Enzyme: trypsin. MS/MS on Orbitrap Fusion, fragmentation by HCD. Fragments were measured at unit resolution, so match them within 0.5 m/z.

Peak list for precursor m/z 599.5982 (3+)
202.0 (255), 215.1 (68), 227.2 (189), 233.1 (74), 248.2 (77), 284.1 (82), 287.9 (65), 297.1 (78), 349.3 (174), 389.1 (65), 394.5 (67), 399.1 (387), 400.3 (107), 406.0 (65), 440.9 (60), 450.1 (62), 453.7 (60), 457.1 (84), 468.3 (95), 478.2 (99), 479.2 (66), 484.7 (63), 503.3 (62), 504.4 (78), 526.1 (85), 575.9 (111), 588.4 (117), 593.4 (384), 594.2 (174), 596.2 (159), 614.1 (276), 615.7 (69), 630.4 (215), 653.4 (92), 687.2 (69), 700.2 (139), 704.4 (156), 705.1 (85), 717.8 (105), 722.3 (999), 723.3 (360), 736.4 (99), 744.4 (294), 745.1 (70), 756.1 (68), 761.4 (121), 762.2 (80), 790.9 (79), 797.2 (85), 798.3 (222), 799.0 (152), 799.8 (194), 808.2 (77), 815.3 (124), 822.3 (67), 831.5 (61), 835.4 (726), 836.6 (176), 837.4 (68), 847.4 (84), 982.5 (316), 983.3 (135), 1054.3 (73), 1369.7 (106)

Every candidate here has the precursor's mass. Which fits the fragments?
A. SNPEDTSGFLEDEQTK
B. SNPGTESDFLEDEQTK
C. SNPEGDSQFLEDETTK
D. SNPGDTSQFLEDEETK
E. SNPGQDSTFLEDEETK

Option C. Matches (b and y ions) = 4 for A, 4 for B, 13 for C, 3 for D and 4 for E.

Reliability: 0.99
Labelled peaks:
722.3 → y6
835.4 → y7
399.1 → b8-H2O²⁺
593.4 → y5
723.3 → y6 13C
982.5 → y8
202.0 → b2
798.3 → y14²⁺
836.6 → y7 13C
594.2 → y5 13C
349.3 → y3
704.4 → y6-H2O
983.3 → y8 13C
815.3 → b8
1369.7 → y12
478.2 → y4
457.1 → a5
297.1 → y5²⁺
248.2 → y2
687.2 → b7